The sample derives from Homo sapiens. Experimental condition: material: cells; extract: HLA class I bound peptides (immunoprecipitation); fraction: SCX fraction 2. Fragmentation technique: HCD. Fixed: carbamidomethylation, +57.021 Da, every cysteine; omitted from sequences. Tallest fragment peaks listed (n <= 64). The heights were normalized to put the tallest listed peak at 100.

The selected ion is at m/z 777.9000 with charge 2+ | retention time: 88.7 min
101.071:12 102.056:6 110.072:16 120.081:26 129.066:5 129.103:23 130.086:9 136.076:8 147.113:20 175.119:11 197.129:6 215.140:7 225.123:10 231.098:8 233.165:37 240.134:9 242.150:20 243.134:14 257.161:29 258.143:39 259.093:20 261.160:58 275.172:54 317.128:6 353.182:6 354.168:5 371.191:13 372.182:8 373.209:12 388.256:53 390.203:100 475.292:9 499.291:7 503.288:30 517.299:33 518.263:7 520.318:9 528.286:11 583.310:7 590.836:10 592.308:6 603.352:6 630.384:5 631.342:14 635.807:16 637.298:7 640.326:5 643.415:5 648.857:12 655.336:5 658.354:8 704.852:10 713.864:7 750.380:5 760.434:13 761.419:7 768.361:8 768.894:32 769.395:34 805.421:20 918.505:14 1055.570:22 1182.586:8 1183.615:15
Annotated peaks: 147.113 y_1, 373.209 y_3, 658.354 y_5, 805.421 y_6, 918.505 y_7, 1055.570 y_8, 528.286 y_8^2+, 1183.615 y_9, 648.857 y_10^2+, 259.093 b_2, 637.298 b_5, 750.380 b_6, 1182.586 b_9, 640.326 b_10^2+, 704.852 b_11^2+, 129.103 y_1-H2O, 130.086 y_1-NH3, 258.143 y_2-H2O, 583.310 y_9-H2O^2+, 354.168 b_3-H2O, 102.056 a_1, 231.098 a_2, 768.894 prec-H2O^2+, 769.395 prec-NH3^2+, 353.182 internal EIQ-H2O, 371.191 internal EIQ, 101.071 imm Q, 110.072 imm H, 120.081 imm F
Best hit: Q(+0.98)EIQHLFREPEK
How sure: firm, 99%
Modified residues: deamidation on Q1
Chemical formula: C69H107N19O22
Calculated monoisotopic mass: 1553.7838 Da
Precursor error: +1.1 ppm
Cleavages seen: 9 of 11
From protein: Dolichyl-diphosphooligosaccharide--protein glycosyltransferase subunit 2 (RPN2, P04844)
Position in protein: 524-535
Taxon: Homo sapiens
Neutral mass: 1553.785 Da